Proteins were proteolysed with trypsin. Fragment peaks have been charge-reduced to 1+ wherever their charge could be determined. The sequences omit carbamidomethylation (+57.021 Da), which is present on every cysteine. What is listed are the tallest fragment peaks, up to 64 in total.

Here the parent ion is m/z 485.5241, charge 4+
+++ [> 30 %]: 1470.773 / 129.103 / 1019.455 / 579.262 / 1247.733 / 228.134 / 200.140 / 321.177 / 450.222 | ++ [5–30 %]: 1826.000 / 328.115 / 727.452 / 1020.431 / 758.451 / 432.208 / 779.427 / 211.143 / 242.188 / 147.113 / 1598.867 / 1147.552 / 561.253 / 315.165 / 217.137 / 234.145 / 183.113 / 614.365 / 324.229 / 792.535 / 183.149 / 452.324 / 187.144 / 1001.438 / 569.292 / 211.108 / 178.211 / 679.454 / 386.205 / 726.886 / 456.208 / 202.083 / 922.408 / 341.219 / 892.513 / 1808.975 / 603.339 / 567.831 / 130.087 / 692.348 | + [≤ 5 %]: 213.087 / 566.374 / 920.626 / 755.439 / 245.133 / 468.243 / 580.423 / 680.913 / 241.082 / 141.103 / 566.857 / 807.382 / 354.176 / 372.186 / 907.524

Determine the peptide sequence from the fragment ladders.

At charge 4+, a precursor m/z of 485.5241 gives a neutral mass of 1938.067 Da.

Series: y; read from: C-terminus; start: water plus a proton (19.018):
y1 147.113: +128.095 = K
y2 234.145: +87.032 = S
y3 321.177: +87.032 = S
y4 450.222: +129.045 = E
y5 579.262: +129.040 = E
y6 692.348: +113.086 = L/I
y7 807.382: +115.034 = D
y8 922.408: +115.026 = D
y9 1019.455: +97.047 = P
y10 1147.552: +128.097 = K
y ion 1470.773: +323.221 = residues left unassigned
y ion 1598.867: +128.094 = K
y ion 1826.000: +227.133 = maybe A + R, or L/I + N, or Q + V; order not shown
Gap between the last y ion and the whole peptide (MH+): 113.07 = L/I

We read the b series from the N-terminus, starting from a proton (1.007):
b2 228.134: +227.127 = maybe A + R, or L/I + N, or Q + V; order not shown
b3 341.219: +113.085 = L/I
b5 566.374: +225.155 = maybe K + P; order not shown
b6 679.454: +113.080 = L/I
b7 792.535: +113.081 = L/I
b8 920.626: +128.091 = K
b ion 1247.733: +327.107 = residues left unassigned

b 228.134 plus y 1826.000 differs from the neutral mass plus two protons by 114.05 = N
b 566.374 plus y 1470.773 differs from the neutral mass plus two protons by 97.07 = P

Result: INIKPIIKPDDLEESSK, 1938.067 Da (calculated). The masses do not tell L from I, so that choice is not read from the ladders.

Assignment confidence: confident, 99%
Marked peaks:
ion	m/z
y1-H2O	129.103
y1-NH3	130.087
y1	147.113
PI-CO internal	183.149
a2	200.140
b2-NH3	211.108
PI internal	211.143
PD internal	213.087
b2	228.134
y2	234.145
IK internal	242.188
y3	321.177
PII internal	324.229
PDD internal	328.115
b3	341.219
y4-H2O	432.208
y4	450.222
IKPI internal	452.324
KPDD internal	456.208
y5-H2O	561.253
b5	566.374
b10²⁺	566.857
y5	579.262
b6	679.454
b12²⁺	680.913
y6	692.348
y13-H2O²⁺	726.886
b7	792.535
y7	807.382
b8	920.626
y8	922.408
y9-H2O	1001.438
y9	1019.455
y10	1147.552
b11	1247.733
y13	1470.773
y14	1598.867
y16-NH3	1808.975
y16	1826.000